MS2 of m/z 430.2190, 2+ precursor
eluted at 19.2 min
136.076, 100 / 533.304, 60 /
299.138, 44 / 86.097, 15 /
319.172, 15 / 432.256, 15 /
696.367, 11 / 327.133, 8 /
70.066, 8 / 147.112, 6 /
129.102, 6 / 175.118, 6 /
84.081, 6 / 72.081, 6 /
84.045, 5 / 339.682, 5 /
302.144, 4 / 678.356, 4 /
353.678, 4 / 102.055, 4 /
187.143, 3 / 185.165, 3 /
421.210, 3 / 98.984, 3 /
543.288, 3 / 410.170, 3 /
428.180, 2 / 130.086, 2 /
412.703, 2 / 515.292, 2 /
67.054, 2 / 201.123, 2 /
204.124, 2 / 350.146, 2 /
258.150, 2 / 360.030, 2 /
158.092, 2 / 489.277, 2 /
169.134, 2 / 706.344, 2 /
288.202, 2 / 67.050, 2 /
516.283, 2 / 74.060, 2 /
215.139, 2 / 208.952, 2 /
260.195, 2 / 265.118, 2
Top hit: YYTIGSR [99%]
Modifications: none; Theoretical neutral mass: 858.4236 Da; Bonds covered: 5 of 6; Protein's organism: Nezara viridula
Peak annotations:
175.118,y(1) +R
319.172,y(3) +GS
432.256,y(4) +I
533.304,y(5) +T
696.367,y(6) +Y
327.133,b(2) +YY
428.180,b(3) +T
158.092,y(1)-NH3
302.144,y(3)-NH3
515.292,y(5)-H2O
258.150,y(5)-H2O^2+
678.356,y(6)-H2O
339.682,y(6)-H2O^2+
410.170,b(3)-H2O
299.138,a(2)
421.210,p-H2O^2+
187.143,internal-TI-CO
215.139,internal-TI
265.118,internal-YT
74.060,immonium T
86.097,immonium L/I
136.076,immonium Y

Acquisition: The analysed material came from Nezara viridula. The sample: material: salivary glands; sex and stage: mature female; extract: soluble protein extract, trypsin digest. The enzyme used for digestion was trypsin. Data were collected on Q Exactive Plus.